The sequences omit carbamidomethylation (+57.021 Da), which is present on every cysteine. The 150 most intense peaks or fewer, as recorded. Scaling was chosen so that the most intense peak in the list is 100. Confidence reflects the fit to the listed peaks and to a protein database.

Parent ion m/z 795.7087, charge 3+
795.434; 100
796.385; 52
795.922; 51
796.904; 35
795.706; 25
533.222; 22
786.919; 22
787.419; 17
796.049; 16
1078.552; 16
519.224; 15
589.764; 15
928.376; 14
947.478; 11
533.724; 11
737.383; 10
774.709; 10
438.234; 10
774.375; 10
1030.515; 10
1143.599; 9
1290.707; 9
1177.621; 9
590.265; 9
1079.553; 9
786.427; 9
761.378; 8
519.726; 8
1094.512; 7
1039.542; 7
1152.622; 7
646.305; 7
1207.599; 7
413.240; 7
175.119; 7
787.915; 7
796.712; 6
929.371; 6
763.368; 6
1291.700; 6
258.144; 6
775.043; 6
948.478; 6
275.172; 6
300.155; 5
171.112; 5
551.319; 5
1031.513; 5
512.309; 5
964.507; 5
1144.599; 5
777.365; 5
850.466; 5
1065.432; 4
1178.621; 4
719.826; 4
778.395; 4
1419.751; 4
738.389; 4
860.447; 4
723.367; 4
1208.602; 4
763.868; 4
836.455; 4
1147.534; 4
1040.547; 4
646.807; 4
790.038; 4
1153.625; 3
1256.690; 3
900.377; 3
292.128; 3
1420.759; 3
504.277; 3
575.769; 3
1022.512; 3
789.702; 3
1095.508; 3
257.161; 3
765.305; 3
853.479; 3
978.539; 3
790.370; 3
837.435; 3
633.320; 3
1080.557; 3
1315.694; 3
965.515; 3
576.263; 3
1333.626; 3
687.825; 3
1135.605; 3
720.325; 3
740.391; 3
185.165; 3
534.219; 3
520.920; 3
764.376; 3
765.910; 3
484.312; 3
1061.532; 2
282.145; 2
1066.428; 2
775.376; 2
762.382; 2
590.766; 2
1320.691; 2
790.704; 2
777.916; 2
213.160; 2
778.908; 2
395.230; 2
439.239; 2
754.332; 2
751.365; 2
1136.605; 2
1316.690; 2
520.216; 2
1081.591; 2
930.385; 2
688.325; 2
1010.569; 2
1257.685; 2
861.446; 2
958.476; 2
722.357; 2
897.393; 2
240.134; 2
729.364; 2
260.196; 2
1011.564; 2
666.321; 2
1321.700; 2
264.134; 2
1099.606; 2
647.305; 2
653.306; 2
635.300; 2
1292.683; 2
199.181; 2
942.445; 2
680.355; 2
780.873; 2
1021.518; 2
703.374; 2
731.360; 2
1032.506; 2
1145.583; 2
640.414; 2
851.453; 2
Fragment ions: [(795.706, "precursor+++"), (533.222, "b8++"), (589.764, "b9++"), (928.376, "b7"), (947.478, "y8"), (533.724, "b8++ M+1"), (774.709, "precursor-CH4SO+++ M+1"), (774.375, "precursor-CH4SO+++"), (1030.515, "y9-CH4SO"), (1143.599, "y10-CH4SO"), (590.265, "b9++ M+1"), (761.378, "y6"), (1094.512, "y9"), (646.305, "b10++"), (1207.599, "y10"), (175.119, "y1"), (929.371, "b7 M+1"), (775.043, "precursor-CH4SO+++ M+2"), (948.478, "y8 M+1"), (1031.513, "y9-CH4SO M+1"), (1144.599, "y10-CH4SO M+1"), (1065.432, "b8"), (719.826, "b11++"), (860.447, "y7"), (1208.602, "y10 M+1"), (646.807, "b10++ M+1"), (790.038, "precursor-H2O+++ M+1"), (1256.690, "y11-CH4SO"), (504.277, "y4"), (789.702, "precursor-H2O+++"), (1095.508, "y9 M+1"), (790.370, "precursor-H2O+++ M+2"), (633.320, "y5"), (720.325, "b11++ M+1"), (1066.428, "b8 M+1"), (775.376, "precursor-CH4SO+++ M+3"), (762.382, "y6 M+1"), (590.766, "b9++ M+2"), (1320.691, "y11"), (790.704, "precursor-H2O+++ M+3"), (754.332, "b12-H2O++"), (1257.685, "y11-CH4SO M+1"), (861.446, "y7 M+1"), (1321.700, "y11 M+1"), (647.305, "b10++ M+2")]
Possible peptides:
#1 YERDSNYHLLM[Oxidation]SVQESLER - 99%
PTMs: oxidation on M11
Explained intensity: 30%
Bonds covered: 10 of 18
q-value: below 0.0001
Residues the ladder does not order: Y1-Y7, S16-E18

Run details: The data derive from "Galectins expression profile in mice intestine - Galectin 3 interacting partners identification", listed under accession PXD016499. The biological source of the sample is Mus musculus. Sample conditions: strain: C57BL/6; material: jejunum enterocytes. Proteins were proteolysed with trypsin. Tandem mass spectra were obtained by HCD.